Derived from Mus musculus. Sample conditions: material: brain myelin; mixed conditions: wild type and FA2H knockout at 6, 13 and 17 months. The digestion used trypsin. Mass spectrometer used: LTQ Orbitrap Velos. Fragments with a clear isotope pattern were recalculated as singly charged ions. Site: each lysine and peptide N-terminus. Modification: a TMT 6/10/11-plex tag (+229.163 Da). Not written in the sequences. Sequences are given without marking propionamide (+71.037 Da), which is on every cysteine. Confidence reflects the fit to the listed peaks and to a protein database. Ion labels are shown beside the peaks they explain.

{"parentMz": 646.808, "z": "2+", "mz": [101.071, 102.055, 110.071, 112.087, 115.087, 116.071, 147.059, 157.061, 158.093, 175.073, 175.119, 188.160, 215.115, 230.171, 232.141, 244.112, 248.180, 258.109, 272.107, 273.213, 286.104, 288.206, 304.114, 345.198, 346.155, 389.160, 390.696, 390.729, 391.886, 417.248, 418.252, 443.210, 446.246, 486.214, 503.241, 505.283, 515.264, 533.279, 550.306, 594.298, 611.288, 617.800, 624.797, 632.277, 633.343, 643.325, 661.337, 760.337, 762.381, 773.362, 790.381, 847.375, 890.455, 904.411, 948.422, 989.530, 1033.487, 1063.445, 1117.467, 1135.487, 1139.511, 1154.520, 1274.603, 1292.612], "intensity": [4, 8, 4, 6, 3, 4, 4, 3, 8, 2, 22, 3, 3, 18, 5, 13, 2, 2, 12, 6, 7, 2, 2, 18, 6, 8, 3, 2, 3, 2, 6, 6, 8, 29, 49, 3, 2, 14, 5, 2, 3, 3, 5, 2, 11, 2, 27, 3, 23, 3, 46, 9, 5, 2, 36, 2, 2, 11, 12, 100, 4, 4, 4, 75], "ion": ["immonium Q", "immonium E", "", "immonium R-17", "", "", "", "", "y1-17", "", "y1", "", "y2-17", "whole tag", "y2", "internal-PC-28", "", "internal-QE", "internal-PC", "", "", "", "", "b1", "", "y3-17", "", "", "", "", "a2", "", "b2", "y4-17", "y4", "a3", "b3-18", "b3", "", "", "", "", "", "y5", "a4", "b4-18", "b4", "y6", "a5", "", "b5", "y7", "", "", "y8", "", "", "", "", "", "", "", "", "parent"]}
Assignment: DTSQEPCGR
Confidence: 99%
Could also be: none in contention
Monoisotopic mass: 1291.6030 Da
Explained intensity: 67%
Cleavages seen: 7 of 8
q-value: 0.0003
Protein: Ankyrin-3 (Ank3, G5E8K5)
Residues: 1404-1412
Organism: Mus musculus
Precursor neutral mass: 1291.601 Da